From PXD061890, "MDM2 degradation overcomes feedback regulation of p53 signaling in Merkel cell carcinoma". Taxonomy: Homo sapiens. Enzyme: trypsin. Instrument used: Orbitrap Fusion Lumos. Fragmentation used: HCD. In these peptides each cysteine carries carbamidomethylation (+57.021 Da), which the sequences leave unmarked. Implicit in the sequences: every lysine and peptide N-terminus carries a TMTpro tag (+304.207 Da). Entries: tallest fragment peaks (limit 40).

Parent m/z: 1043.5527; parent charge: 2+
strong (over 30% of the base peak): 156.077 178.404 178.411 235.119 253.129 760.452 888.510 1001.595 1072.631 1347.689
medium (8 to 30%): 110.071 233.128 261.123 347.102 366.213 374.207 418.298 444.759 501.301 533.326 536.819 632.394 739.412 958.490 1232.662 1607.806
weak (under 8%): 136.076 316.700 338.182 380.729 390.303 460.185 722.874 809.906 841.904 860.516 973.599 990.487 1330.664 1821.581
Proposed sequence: IDVQQLACDPYLLPH
Confidence: near certain
Lower-ranked matches: none
Modified residues: only the fixed ones | Elemental formula: C88[13C]7H149N21[15N]2O27S | Theoretical neutral mass: 2085.0890 Da | Precursor mass error: +0.9 ppm | Share of listed intensity explained: 74% | Bond coverage: 13 of 14 | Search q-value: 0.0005 | Source protein: Serine/threonine-protein kinase tousled-like 2 (TLK2, Q86UE8) | Location: 730-744 | Species: Homo sapiens | Precursor neutral mass: 2085.091 Da | Peptide ends: one end was not made by the enzyme | Order not shown by the fragments: P10-Y11
Peaks accounted for: 110.071 -> Imm-H | 136.076 -> Imm-Y | 156.077 -> y1+ | 233.128 -> int. PY-CO | 235.119 -> y2-H2O+ | 253.129 -> y2+ | 261.123 -> int. PY | 347.102 -> int. ACD | 366.213 -> y3+ | 374.207 -> int. PYL | 390.303 -> a1+ | 418.298 -> b1+ | 460.185 -> int. LACD | 533.326 -> b2+ | 632.394 -> b3+ | 739.412 -> y6+ | 760.452 -> b4+ | 860.516 -> a5+ | 888.510 -> b5+ | 973.599 -> a6+ | 1001.595 -> b6+ | 1072.631 -> b7+ | 1232.662 -> b8+ | 1330.664 -> b9-NH3+ | 1347.689 -> b9+ | 1607.806 -> b11+